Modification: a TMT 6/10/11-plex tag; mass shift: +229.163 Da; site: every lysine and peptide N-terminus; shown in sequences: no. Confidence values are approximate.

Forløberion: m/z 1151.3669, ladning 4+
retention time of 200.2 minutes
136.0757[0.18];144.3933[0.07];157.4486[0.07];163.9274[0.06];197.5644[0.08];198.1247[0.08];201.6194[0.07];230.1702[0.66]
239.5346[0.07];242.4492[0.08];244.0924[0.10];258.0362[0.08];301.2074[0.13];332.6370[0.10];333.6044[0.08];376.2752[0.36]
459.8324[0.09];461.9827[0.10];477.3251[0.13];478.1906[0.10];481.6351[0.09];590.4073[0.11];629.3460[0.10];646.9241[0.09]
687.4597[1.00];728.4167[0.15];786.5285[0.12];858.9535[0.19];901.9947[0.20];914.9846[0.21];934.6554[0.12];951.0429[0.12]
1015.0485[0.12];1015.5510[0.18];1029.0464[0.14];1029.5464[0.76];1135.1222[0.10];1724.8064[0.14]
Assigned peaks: 136.0757 = Imm-Y, 230.1702 = tag ion, 244.0924 = int NE, 301.2074 = b(1), 376.2752 = y(1), 477.3251 = y(2), 590.4073 = y(3), 629.3460 = b(4), 687.4597 = y(4), 728.4167 = b(5), 786.5285 = y(5), 914.9846 = b(15)^2, 1029.0464 = b(17)^2, 1135.1222 = b(19)^2
Leading candidate: AQEAVVNGRPFSETLVEVLYNINEQLQTDDVDVPLTK (confidence 90%)
Chemical formula: C198[13C]8H331N49[15N]2O67 | Precursor mass error: +2.5 ppm | Precursor neutral mass: 4601.438 Da | Stretches of unproven order: Q2-A4, V6-L15, V16-E17, V18-L19, Y20-D32

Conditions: The biological material was derived from Arabidopsis thaliana. Experimental condition: material: leaf thylakoid membrane; extract: phosphopeptides (Fe3+-NTA IMAC enrichment); fraction: 03. Peptides were generated by digestion with trypsin. Measurements were performed with Q Exactive as the instrument.